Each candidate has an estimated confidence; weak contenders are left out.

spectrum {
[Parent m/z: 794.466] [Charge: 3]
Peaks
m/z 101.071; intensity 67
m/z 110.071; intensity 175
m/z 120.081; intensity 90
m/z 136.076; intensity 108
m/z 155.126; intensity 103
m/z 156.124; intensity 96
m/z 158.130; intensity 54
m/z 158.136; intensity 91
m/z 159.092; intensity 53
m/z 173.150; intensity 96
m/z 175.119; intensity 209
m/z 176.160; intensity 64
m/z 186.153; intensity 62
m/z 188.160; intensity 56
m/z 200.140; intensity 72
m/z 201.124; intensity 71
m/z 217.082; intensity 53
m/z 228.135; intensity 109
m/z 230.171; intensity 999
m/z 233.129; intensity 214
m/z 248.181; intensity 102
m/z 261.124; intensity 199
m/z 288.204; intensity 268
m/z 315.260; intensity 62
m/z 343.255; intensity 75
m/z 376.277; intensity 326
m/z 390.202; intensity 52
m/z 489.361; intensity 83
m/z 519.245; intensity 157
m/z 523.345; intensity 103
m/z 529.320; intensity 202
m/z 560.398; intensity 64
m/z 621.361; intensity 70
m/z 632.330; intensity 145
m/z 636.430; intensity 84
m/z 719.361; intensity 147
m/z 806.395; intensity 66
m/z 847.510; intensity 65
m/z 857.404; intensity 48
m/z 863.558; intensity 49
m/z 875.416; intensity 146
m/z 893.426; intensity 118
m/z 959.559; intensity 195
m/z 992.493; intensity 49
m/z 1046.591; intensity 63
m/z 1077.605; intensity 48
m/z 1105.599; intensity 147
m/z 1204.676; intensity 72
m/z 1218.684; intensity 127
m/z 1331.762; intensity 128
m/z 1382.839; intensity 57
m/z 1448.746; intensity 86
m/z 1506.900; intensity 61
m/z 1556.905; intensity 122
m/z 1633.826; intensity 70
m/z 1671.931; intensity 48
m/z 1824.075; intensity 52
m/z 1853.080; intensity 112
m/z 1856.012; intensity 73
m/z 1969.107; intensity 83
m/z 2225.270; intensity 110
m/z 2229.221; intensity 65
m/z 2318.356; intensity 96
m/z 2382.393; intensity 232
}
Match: (tmt)-LADHFGGK(tmt)LHLGFIEIR
Estimated probability: 0.90
Mods: a TMT 6/10/11-plex tag on the N-terminus and a TMT 6/10/11-plex tag on K8
Explained intensity: 30%
Backbone bonds with an ion: 5 of 16
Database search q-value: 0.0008
Neutral mass: 2380.376 Da
Order not fixed by the main ion series: A2-D3, H4-H10, L11-E15
Annotation:
whole tag	230.171
y2	288.204
y1	175.119
b3	529.320
imm. H	110.071
y14	1853.080
imm. F	120.081
b1	343.255
y7	847.510
a1	315.260

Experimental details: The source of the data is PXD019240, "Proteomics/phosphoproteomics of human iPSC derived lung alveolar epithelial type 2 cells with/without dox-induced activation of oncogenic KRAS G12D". Material from Homo sapiens was analysed. Experimental condition: strain: iPSC line with NKX2-1 GFP and SFTPC tdTomato reporters; material: iPSC-derived alveolar epithelial type 2 cells; genotype: doxycycline-inducible KRAS G12D in AAVS1; extract: whole proteome; tmt mix: doxycycline vs vehicle. The digestion used trypsin. Spectra were acquired on Q Exactive HF-X. Where isotope peaks gave a fragment's charge, it was converted to its singly charged m/z.